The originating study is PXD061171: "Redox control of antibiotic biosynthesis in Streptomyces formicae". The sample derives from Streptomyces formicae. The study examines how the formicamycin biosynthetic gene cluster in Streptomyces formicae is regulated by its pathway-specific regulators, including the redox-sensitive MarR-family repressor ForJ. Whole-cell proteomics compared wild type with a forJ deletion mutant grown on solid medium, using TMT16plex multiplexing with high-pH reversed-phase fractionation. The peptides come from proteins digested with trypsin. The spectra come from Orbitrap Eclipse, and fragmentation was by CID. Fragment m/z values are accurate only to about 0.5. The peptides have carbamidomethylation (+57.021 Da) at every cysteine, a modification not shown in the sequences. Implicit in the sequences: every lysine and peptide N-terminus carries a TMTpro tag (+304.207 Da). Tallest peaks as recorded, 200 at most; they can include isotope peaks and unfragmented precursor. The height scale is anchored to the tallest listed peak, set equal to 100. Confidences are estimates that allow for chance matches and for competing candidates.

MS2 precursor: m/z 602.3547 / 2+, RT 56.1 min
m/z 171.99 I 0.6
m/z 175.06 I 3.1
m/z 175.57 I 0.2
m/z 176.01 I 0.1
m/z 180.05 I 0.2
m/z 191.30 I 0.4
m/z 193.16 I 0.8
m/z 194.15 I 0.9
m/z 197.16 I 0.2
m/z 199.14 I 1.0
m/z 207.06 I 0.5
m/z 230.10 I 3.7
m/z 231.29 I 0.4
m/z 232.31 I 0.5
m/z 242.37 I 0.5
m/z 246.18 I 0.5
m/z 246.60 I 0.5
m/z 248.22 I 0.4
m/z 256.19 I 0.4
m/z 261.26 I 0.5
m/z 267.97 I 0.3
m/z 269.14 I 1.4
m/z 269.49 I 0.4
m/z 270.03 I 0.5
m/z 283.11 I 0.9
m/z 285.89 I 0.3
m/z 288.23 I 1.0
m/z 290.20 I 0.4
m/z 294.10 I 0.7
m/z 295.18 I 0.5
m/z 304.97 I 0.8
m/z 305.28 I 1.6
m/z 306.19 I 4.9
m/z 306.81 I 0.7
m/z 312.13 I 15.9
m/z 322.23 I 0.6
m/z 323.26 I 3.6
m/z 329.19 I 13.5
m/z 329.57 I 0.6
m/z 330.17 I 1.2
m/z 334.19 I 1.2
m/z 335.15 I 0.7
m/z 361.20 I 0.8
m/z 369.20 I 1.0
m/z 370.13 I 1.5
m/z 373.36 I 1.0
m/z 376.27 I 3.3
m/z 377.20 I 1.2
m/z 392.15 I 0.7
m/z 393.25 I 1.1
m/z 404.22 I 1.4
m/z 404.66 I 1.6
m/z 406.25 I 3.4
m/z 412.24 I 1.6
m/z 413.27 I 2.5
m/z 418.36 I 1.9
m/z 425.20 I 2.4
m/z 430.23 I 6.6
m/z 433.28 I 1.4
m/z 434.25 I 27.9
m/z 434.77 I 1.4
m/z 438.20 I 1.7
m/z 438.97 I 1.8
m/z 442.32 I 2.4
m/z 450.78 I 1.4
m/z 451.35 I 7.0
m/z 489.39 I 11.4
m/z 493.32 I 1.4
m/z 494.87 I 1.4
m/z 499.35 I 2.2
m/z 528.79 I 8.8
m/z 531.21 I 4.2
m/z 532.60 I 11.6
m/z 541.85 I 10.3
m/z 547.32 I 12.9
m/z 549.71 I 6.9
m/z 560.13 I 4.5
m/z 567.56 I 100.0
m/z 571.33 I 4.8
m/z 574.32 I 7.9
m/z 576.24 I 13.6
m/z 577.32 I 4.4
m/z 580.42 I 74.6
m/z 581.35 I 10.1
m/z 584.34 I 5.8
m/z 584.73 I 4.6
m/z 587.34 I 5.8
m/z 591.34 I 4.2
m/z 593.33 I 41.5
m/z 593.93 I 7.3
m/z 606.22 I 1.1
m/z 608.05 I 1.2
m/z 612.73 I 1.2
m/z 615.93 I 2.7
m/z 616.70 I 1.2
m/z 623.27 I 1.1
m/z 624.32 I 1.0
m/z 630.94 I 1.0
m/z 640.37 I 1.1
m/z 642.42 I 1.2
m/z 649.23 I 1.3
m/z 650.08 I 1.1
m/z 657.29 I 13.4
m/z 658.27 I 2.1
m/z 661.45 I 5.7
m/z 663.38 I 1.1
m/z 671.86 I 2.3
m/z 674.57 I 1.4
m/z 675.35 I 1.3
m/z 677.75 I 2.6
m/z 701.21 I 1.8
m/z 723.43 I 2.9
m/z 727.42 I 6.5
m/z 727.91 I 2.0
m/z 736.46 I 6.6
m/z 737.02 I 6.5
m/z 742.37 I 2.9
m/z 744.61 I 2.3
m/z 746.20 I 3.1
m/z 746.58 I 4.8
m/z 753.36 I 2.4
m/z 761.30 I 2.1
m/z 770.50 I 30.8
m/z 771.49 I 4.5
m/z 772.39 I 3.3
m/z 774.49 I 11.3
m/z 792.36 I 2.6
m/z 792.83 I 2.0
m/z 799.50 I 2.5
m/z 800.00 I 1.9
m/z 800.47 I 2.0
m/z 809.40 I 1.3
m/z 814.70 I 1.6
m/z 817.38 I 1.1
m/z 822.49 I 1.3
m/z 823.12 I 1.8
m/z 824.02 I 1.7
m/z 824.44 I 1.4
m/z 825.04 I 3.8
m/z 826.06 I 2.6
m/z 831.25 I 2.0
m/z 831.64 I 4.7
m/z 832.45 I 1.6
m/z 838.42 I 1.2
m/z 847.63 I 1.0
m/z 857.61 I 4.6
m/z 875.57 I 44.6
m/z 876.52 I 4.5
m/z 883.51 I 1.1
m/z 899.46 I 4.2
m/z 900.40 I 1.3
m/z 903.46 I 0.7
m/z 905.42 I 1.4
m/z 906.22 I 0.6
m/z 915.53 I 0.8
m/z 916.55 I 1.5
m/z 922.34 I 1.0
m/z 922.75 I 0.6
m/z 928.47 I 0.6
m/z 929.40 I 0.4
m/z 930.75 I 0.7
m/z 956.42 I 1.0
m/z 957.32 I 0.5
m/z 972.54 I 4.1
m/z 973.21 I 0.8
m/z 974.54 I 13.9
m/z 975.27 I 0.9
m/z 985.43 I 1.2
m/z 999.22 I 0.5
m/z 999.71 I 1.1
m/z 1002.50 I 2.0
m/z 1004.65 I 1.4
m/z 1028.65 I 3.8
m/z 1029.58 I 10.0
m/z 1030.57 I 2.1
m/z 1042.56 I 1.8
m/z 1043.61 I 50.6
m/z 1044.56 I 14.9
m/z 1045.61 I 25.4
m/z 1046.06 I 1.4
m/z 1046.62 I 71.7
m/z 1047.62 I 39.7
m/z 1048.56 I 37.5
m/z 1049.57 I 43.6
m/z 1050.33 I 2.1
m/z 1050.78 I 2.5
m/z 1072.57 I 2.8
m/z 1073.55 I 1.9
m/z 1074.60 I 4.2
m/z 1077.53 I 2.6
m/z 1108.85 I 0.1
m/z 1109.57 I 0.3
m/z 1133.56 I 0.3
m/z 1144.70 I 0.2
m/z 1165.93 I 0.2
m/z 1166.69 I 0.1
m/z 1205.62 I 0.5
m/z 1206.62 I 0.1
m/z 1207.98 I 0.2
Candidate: ELGGITPGR
Conf.: almost certain, 99%
Formula: C46[13C]7H91N13[15N]2O16; Theoretical neutral mass: 1202.6944 Da; Matched intensity: 25%; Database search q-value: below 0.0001; From protein: long-chain-fatty-acyl-CoA reductase (KY5_8106c, A0A291QNK7); Location: 119-127; Protein's organism: Streptomyces formicae; Observed mass: 1202.695 Da; Order not fixed by the main ion series: none
Annotation:
- y1, 175.06
- y3, 329.19
- y4, 430.23
- y7, 657.29
- y8, 770.50
- b1, 434.25
- b2, 547.32
- b4, 661.45
- b5, 774.49
- b6, 875.57
- b7, 972.54
- b8, 1029.58
- y3-NH3, 312.13
- y4-NH3, 413.27
- a1, 406.25
- a3, 576.24
- prec-H2O++, 593.33
- y7 isotope, 658.27
- y8 isotope, 771.49
- b6 isotope, 876.52
- b8 isotope, 1030.57